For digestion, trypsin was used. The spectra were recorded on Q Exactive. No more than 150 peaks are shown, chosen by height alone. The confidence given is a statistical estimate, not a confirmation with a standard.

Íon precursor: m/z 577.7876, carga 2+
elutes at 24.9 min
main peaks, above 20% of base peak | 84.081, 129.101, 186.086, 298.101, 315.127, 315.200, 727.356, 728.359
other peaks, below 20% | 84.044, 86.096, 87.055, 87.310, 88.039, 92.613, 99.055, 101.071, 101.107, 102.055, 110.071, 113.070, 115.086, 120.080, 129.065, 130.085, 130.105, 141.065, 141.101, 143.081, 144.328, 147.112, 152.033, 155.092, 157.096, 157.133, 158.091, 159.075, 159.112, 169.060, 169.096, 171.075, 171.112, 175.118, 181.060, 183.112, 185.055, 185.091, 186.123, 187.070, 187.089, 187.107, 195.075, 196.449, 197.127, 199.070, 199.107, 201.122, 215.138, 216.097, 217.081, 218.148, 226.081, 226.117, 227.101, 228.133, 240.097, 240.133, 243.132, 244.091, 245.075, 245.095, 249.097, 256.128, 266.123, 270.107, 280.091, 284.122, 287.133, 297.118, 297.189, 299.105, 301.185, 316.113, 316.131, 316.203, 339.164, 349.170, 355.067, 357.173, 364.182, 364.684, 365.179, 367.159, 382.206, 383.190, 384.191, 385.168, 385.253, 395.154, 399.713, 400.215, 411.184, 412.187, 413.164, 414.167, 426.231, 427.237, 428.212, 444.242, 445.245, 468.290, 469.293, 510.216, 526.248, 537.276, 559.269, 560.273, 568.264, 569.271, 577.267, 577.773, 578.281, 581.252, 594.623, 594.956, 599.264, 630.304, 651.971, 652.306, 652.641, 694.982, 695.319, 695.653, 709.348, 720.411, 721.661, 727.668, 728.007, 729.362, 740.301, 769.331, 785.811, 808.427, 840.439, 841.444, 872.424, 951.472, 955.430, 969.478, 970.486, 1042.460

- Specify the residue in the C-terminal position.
  Lysine, i.e. K.

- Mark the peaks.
  y1+ +K 147.112
y2+ +A 218.148
y3+ +P 315.200
y4+ +E 444.242
y5+ +D 559.269
y6+ +A 630.304
y7+ +P 727.356
y7++ 364.182
y8+ +I 840.439
y9+ +E 969.478
b2+ +AN 186.086
b3+ +E 315.127
b4+ +I 428.212
y1-H2O+ 129.101
y1-NH3+ 130.085
y2-NH3+ 201.122
y3-H2O+ 297.189
y4-H2O+ 426.231
y7-H2O+ 709.348
y9-H2O+ 951.472
b2-NH3+ 169.060
b3-H2O+ 297.118
b3-NH3+ 298.101
b4-NH3+ 411.184
a2+ 158.091
a3+ 287.133
a4+ 400.215
internal PA-CO 141.101
internal AD-CO 159.075
internal PA 169.096
internal AD 187.070
internal EP-CO 199.107
internal EI-CO 215.138
internal NE-CO 216.097
internal DE-CO 217.081
internal NE-H2O 226.081
internal EP 227.101
internal EI 243.132
internal NE 244.091
internal DE 245.075
internal PAD 284.122
internal ADE 316.113
internal NEI-H2O 339.164
internal NEI 357.173
internal PADE 413.164
internal PADEP 510.216
internal PADEPA 581.252
immonium E-H2O 84.044
immonium K-NH3 84.081
immonium L/I 86.096
immonium N 87.055
immonium D 88.039
immonium K 101.107
immonium E 102.055
y1-H2O+ 13C 130.105
b2+ 13C 187.089
internal NE 13C 245.095
b3-NH3+ 13C 299.105
b3+ 13C 316.131
y3+ 13C 316.203
y7++ 13C 364.684
b4-NH3+ 13C 412.187
internal PADE 13C 414.167
y4-H2O+ 13C 427.237
y4+ 13C 445.245
y5+ 13C 560.273
y7+ 13C 728.359
y7+ 13C2 729.362
y8+ 13C 841.444
y9+ 13C 970.486

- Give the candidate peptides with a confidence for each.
  ANEIPADEPAK
Confidence: 0.99

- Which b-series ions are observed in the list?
  b2, b3 and b4.

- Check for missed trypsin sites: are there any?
  It has none.

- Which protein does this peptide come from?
  Thioredoxin domain-containing protein 5 (TXNDC5, A0A671VP65), residues 287 to 297.

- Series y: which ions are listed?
  y1, y2, y3, y4, y5, y6, y7, y8 and y9.